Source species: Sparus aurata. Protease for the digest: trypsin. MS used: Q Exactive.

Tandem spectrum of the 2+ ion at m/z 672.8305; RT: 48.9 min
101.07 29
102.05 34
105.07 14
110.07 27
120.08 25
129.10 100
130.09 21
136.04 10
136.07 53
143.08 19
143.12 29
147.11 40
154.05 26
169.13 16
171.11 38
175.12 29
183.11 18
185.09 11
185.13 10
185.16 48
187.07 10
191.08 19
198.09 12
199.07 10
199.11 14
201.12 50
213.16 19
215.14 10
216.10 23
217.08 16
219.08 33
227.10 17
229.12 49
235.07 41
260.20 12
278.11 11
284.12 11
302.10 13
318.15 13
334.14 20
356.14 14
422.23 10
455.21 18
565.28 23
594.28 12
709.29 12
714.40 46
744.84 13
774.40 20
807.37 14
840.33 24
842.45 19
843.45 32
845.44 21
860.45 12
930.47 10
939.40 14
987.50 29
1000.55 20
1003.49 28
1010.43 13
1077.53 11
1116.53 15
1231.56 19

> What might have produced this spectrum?
IDEGSEPEEVIK
Match probability: 0.99
Could also be: none

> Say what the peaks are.
129.10 = y1-H2O | 201.12 = a2 | 229.12 = b2 | 714.40 = y6 | 147.11 = y1 | 102.05 = immonium E | 843.45 = y7 | 987.50 = y9 | 130.09 = y1-NH3 | 1231.56 = y11 | 455.21 = internal PEEV | 1116.53 = y10 | 356.14 = internal EPE | 302.10 = internal DEG | 260.20 = y2 | 930.47 = y8 | 422.23 = y7(2+)

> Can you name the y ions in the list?
y1, y2, y6, y7, y8, y9, y10 and y11.

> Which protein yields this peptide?
Scinderin like a (scinla, A0A671V506), residues 206 to 217.

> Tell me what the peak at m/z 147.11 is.
m/z 147.11 is y1: the last residue (K), charge 1+.